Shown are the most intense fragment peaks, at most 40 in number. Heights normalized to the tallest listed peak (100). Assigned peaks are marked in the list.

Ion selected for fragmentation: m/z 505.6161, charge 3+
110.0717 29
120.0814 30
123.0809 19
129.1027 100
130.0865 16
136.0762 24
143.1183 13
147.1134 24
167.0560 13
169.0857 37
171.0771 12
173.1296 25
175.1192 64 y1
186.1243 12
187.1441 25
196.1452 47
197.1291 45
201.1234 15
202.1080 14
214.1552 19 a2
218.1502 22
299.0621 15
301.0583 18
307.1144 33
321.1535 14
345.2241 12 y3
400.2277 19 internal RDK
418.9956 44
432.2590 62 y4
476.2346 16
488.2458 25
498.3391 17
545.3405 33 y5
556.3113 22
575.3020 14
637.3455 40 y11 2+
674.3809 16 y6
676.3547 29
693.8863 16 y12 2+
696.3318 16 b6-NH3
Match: QLAERDKELSGLR
Probability correct: 99%
Mods: none
Calculated mass: 1513.8213 Da
Precursor mass error: +3.4 ppm
Bond coverage: 7 of 12
Source protein: Putative Outer membrane protein, OmpA/MotB family (NITMOv2_0198, A0A0K2G6R5)
Taxon: Nitrospira moscoviensis

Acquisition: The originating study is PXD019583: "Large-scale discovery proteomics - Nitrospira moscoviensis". The sample originates from Nitrospira moscoviensis. The sample: strain: M-1; genome: NZ_CP011801.1; material: cells; medium: NOB mineral salts medium with nitrite; setting: membrane bioreactor, steady state; extract: membrane protein fraction (DDM solubilised). Proteolysis: trypsin. MS/MS acquired on Q Exactive.